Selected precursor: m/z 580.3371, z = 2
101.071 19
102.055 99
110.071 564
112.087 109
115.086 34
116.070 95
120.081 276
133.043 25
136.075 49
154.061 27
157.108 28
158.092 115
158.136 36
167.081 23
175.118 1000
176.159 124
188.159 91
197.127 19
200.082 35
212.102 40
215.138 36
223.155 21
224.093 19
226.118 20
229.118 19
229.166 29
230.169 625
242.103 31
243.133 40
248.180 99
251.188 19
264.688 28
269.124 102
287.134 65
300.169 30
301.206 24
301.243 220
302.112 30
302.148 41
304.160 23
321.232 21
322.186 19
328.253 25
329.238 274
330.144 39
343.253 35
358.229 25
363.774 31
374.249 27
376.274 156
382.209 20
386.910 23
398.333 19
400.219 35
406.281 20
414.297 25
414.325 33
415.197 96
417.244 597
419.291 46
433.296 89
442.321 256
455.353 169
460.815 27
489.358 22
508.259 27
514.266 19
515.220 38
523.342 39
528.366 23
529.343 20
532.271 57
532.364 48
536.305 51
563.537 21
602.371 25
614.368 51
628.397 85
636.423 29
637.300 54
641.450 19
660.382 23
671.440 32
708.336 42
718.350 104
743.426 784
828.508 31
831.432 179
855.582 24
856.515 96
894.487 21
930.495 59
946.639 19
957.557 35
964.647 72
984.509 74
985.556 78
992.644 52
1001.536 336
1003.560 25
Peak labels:
175.118	y1
304.160	y2
417.244	y3
532.271	y4
718.350	y5
831.432	y6
329.238	b1
442.321	b2
628.397	b3
743.426	b4
856.515	b5
985.556	b6
157.108	y1-H2O
158.092	y1-NH3
287.134	y2-NH3
400.219	y3-NH3
514.266	y4-H2O
301.243	a1
414.325	a2
957.557	a6
215.138	int IE-CO
229.118	int DI
243.133	int IE
300.169	int LW
302.112	int WD
415.197	int LWD
102.055	imm(E)
112.087	imm(R-NH3)
230.169	tag ion
Peptide matches: {"[+229.1629]-VLWDIER": "99%"}
PTMs: a TMT 6/10/11-plex tag on the N-terminus; Molecular formula: C51[13C]4H87N12[15N]O14; Theoretical neutral mass: 1158.6600 Da; Precursor mass error: -0.3 ppm; Explained intensity: 56%; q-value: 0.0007; Protein match: WD repeat-containing protein on Y chromosome (NEMVEDRAFT_v1g209661, A7SBD6); Protein positions: 793-799; Protein's organism: Nematostella vectensis; Precursor neutral mass: 1158.660 Da

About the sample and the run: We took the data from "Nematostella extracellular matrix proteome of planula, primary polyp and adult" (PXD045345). Species: Nematostella vectensis. Recorded for this sample: material: decellularized mesoglea (extracellular matrix). Proteins were proteolysed with trypsin. What were the spectra measured on? Q Exactive.